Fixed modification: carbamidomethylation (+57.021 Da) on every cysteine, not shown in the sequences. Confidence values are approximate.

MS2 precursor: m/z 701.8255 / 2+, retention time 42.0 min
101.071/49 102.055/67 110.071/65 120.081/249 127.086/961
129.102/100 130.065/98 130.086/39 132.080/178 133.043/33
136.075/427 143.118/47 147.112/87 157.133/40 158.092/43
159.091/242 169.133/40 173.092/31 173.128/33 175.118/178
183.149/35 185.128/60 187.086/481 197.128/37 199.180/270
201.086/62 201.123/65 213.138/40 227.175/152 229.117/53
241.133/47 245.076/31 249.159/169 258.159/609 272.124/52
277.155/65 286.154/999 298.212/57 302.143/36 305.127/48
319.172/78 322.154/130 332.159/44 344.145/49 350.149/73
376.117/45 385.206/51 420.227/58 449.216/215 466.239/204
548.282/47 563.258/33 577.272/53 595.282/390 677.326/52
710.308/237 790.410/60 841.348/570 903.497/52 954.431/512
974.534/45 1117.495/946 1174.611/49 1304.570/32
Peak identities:
- y1 +R, 175.118
- y3 +GS, 319.172
- y4 +F, 466.239
- y5 +E, 595.282
- y6 +D, 710.308
- y7 +M, 841.348
- y8 +I, 954.431
- y9 +Y, 1117.495
- b2 +VW, 286.154
- b3 +Y, 449.216
- y1-NH3, 158.092
- y3-NH3, 302.143
- y5-H2O, 577.272
- a2, 258.159
- int. DE, 245.076
- int. YI-CO, 249.159
- int. YI, 277.155
- int. WY-CO, 322.154
- int. WY, 350.149
- int. MDE, 376.117
- immonium E, 102.055
- immonium F, 120.081
- immonium Y, 136.075
- immonium W, 159.091
ID: VWYIMDEFGSR (0.99)
Mods: none; Chemical formula: C65H91N15O18S; Calculated monoisotopic mass: 1401.6387 Da; Error: -1.6 ppm; Explained intensity: 63%; Backbone bonds with an ion: 8 of 10; From protein: Tubulin--tyrosine ligase-like protein 12 (TTLL12, Q14166); Location: 190-200; Organism: Homo sapiens; Residues the ladder does not order: V1-W2, G9-S10

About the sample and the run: The analysed material came from Homo sapiens. These are HCD spectra.